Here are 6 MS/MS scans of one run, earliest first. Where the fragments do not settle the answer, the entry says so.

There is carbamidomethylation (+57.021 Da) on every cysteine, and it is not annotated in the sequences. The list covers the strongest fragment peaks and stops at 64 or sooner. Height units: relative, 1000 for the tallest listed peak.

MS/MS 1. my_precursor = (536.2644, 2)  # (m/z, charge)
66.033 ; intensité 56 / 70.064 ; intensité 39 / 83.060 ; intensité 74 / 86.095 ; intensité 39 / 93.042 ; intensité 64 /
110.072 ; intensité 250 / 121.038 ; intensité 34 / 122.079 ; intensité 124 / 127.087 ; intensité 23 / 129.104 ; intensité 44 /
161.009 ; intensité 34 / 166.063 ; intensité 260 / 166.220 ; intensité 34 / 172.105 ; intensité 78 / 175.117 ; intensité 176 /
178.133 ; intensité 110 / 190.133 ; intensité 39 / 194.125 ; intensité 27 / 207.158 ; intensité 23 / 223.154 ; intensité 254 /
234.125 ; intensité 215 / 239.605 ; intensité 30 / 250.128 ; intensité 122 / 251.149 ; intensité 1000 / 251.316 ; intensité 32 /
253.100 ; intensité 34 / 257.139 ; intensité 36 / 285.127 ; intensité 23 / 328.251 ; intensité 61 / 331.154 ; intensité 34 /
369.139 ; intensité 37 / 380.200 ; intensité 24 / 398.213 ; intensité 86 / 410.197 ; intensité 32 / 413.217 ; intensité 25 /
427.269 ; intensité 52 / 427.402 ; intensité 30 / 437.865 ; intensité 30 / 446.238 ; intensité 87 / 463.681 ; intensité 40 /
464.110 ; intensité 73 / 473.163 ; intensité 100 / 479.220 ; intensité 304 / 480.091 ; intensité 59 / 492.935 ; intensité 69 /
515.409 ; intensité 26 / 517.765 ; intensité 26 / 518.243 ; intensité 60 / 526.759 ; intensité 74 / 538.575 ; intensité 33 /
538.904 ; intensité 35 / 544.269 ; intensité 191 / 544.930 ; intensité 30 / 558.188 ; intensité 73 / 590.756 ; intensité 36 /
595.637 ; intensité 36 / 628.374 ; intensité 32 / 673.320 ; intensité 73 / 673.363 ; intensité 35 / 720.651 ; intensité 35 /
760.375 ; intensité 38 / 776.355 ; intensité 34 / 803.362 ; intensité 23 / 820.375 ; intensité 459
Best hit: unassigned

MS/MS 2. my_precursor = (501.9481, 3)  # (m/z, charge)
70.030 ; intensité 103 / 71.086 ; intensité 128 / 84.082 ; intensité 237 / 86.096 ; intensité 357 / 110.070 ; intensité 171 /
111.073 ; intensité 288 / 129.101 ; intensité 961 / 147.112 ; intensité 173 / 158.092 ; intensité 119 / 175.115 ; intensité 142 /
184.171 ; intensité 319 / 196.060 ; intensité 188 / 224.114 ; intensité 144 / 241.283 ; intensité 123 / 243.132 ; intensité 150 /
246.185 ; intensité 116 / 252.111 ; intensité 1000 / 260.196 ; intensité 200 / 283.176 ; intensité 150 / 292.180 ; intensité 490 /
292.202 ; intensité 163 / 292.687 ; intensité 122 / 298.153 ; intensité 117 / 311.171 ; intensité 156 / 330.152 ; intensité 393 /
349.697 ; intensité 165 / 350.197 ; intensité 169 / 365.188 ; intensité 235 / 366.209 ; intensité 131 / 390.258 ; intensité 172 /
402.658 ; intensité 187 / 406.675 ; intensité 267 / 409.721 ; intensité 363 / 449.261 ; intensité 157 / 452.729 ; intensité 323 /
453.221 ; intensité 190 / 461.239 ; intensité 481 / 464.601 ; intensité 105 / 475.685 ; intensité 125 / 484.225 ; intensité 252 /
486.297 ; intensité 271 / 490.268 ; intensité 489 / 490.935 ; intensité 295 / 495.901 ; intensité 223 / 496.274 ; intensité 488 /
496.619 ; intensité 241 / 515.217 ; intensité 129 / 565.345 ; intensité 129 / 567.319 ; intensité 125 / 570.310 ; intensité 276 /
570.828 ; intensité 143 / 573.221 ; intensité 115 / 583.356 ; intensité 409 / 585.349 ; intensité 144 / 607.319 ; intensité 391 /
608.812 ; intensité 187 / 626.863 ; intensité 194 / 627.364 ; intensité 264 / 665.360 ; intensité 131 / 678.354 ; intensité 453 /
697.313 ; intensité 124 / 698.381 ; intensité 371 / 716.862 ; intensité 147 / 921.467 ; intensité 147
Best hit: IFM[+15.9949]ASEILPPTLR, probability 60%
Peak assignments: 86.10 [Imm-L/I]; 158.09 [y1-NH3]; 283.18 [y5-H2O++]; 292.18 [y5++]; 486.30 [y4]; 496.27 [parent-NH3+++]; 565.35 [y5-H2O]; 583.36 [y5]; 921.47 [b8]

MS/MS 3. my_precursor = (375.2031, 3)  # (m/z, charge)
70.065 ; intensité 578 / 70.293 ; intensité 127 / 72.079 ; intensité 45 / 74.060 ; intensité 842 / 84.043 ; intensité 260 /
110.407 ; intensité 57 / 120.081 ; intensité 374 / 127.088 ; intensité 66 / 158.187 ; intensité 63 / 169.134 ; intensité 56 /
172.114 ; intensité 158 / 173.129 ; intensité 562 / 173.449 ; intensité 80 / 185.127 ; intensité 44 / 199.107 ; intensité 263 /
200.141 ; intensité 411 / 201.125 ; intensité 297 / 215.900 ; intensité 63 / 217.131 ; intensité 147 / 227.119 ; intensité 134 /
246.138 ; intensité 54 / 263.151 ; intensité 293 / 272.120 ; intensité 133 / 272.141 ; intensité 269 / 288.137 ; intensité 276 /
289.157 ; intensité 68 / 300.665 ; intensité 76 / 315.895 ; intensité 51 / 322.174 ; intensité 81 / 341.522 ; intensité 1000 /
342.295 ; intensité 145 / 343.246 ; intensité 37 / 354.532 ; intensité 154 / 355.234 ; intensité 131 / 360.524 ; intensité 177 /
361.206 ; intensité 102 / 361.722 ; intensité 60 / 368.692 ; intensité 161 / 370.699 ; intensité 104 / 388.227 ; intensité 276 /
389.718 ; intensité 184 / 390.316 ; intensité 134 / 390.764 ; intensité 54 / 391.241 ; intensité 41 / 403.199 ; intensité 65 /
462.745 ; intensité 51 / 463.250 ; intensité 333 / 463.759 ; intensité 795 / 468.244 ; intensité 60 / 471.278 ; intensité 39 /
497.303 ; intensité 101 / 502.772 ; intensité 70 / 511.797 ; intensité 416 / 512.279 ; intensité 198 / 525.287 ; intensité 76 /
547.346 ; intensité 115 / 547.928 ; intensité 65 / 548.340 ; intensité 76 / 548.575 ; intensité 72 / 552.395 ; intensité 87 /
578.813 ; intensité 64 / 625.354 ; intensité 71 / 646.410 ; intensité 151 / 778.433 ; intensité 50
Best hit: TPFGPVHVNR, probability 98%
PTMs: none
Formula: C51H78N16O13
Precursor mass error: -5.3 ppm
Matched intensity: 40%
Taxon: Equus caballus
Stretches of unproven order: P5-V6, N9-R10
Peak assignments: 70.07 [Imm-P]; 72.08 [Imm-V]; 74.06 [a1]; 120.08 [Imm-F]; 199.11 [b2]; 263.15 [y4++]; 289.16 [y2]; 341.52 [y9+++]; 361.21 [y6++]; 368.69 [b7++]; 388.23 [y3]; 389.72 [y7++]; 403.20 [b4]; 463.25 [y8++]; 525.29 [y4]; 778.43 [y7]

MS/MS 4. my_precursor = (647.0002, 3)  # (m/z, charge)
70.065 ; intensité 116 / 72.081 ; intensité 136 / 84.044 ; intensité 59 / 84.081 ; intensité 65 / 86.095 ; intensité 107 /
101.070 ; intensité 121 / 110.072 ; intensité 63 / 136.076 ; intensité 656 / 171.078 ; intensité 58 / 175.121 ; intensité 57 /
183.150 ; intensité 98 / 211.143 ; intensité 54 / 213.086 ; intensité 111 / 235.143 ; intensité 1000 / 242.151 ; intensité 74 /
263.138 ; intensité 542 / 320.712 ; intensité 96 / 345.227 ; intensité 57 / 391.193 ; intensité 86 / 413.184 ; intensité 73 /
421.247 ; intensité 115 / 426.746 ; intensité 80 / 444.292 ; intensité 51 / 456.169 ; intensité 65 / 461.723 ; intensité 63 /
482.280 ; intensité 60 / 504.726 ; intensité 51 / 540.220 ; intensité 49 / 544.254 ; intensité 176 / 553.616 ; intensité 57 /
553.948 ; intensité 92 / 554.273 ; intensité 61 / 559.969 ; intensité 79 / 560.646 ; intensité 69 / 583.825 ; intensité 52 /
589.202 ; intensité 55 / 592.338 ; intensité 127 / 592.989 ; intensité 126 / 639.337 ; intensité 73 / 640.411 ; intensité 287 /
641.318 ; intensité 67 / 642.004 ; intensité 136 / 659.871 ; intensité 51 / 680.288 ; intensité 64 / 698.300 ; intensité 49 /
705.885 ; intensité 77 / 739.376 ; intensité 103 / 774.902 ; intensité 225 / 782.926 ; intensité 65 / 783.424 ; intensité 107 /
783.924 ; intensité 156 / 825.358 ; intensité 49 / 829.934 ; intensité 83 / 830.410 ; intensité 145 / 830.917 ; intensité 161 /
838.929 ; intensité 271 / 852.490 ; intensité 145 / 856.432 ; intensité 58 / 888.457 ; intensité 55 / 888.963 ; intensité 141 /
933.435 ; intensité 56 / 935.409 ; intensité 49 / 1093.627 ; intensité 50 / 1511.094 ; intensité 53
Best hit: YVQACSHLQPDPVVGLR, probability 99%
PTMs: only the fixed ones
Formula: C85H135N25O25S
Precursor mass error: +0.3 ppm
Matched intensity: 66%
Taxon: Equus caballus
Stretches of unproven order: C5-H7, L8-Q9, P10-D11, P12-V13, G15-L16
Peak assignments: 70.07 [Imm-P]; 72.08 [Imm-V]; 84.04 [Imm-Q-NH3]; 86.10 [Imm-L/I]; 101.07 [Imm-Q]; 110.07 [Imm-H]; 136.08 [Imm-Y]; 175.12 [y1]; 213.09 [int(PD)]; 235.14 [a2]; 242.15 [int(LQ)]; 263.14 [b2]; 320.71 [y6++]; 345.23 [y3]; 391.19 [b3]; 426.75 [y8++]; 444.29 [y4]; 544.25 [b9++]; 640.41 [y6]; 641.32 [parent-NH3+++]; 739.38 [y13++]; 774.90 [y14++]; 829.93 [y15-H2O++]; 830.41 [y15-NH3++]; 830.92 [y15-NH3++ iso1]; 838.93 [y15++]; 852.49 [y8]; 888.46 [y16++]; 1093.63 [y10]

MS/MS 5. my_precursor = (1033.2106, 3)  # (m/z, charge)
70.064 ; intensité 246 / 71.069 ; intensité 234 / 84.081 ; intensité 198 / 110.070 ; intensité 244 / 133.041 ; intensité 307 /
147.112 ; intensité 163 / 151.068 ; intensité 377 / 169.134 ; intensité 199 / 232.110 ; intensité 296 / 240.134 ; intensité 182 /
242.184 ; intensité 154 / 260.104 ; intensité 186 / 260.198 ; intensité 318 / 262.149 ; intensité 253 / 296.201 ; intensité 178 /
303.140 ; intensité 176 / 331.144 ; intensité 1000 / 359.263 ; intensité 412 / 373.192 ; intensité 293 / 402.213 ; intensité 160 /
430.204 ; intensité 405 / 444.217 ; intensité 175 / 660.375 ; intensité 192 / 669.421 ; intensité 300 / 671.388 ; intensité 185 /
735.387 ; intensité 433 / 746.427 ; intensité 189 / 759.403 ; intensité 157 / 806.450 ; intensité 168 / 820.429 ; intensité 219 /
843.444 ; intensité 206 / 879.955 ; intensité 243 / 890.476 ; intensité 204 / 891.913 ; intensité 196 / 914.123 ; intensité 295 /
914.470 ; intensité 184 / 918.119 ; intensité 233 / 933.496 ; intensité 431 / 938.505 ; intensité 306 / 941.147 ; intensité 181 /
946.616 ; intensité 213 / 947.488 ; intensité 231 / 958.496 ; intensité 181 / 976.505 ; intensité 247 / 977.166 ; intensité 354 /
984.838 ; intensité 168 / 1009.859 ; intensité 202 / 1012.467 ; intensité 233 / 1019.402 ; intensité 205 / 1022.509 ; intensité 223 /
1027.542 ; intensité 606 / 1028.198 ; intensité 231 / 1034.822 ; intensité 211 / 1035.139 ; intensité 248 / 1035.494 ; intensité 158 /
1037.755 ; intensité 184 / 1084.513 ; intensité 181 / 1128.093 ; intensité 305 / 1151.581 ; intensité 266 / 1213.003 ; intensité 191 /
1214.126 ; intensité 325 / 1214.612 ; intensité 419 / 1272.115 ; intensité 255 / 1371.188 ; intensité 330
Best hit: AVCVLKGDGPVHGVIHFEQQQEGGPVVLK, probability 90%
PTMs: only the fixed ones
Formula: C138H221N39O40S
Precursor mass error: -2.5 ppm
Matched intensity: 42%
Taxon: Equus caballus
Stretches of unproven order: A1-V2, L5-K6, G7-D8, G9-H16, F17-E18, Q20-E22, P25-V26
Peak assignments: 70.06 [Imm-P]; 84.08 [Imm-K-NH3]; 110.07 [Imm-H]; 133.04 [Imm-C(cam)]; 147.11 [y1]; 242.18 [y2-H2O]; 260.20 [y2]; 331.14 [b3]; 359.26 [y3]; 373.19 [int(CVL)]; 402.21 [a4]; 430.20 [b4]; 669.42 [y7]; 671.39 [b6]; 820.43 [b16++]; 843.44 [b8]; 958.50 [b18++]; 976.51 [y27+++]; 1022.51 [b19++]; 1027.54 [parent-NH3+++]; 1128.09 [y21++]; 1214.13 [y23++]; 1272.12 [b24++]

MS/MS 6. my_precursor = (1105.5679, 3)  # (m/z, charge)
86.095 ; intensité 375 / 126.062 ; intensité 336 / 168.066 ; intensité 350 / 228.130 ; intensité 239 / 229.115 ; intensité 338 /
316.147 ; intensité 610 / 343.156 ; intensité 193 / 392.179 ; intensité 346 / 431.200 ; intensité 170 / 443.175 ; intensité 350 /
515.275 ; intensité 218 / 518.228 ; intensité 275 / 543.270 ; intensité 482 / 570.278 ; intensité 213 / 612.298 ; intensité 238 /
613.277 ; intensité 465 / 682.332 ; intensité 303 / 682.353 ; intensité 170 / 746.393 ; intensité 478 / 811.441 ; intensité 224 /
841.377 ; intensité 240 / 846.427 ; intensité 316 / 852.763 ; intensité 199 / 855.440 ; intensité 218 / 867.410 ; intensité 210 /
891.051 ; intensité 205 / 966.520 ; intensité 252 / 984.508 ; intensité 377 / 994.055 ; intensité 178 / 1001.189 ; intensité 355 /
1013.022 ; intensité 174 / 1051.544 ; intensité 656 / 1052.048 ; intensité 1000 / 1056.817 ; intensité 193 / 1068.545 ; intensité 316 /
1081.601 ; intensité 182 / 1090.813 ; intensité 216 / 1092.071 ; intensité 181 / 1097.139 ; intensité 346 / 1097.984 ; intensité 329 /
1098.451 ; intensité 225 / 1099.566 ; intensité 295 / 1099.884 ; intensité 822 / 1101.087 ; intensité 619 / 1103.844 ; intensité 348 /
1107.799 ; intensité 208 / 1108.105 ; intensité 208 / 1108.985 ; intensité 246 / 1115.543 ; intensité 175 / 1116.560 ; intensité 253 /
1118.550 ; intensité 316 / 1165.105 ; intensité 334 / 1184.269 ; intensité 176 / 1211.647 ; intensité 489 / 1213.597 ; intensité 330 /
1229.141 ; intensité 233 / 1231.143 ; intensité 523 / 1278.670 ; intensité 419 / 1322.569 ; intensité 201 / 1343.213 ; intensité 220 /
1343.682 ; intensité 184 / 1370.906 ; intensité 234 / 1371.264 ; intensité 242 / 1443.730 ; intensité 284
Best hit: ISDINSEVQQVPLAESLKPEYREDIQASR, probability 90%
PTMs: none
Formula: C142H232N40O51
Precursor mass error: +0.9 ppm
Matched intensity: 44%
Taxon: Equus caballus
Stretches of unproven order: I1-D3, P12-E15, S16-L17, P19-R29
Peak assignments: 86.10 [Imm-L/I]; 316.15 [b3]; 543.27 [b5]; 612.30 [b6-H2O]; 613.28 [b6-NH3]; 682.33 [y11++]; 746.39 [y12++]; 841.38 [b8-NH3]; 846.43 [y14++]; 1051.54 [y18++]; 1052.05 [y18++ iso1]; 1092.07 [y19-H2O++]; 1099.57 [parent-H2O+++]; 1099.88 [parent-NH3+++]; 1101.09 [y19++]; 1165.11 [y20++]; 1213.60 [b11]; 1229.14 [y21++]; 1278.67 [y22++]; 1343.21 [y23++]; 1443.73 [y25++]

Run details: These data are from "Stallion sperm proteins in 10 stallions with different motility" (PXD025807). Sample from Equus caballus. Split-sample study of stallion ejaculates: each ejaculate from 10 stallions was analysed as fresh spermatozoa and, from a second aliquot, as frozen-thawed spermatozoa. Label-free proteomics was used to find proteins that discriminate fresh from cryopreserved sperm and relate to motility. Conditions of this sample: material: spermatozoa; method: reversed-phase UHPLC, positive ESI, Q-TOF, auto MS/MS, label-free. Digested with trypsin. Peptide fragmentation: CID.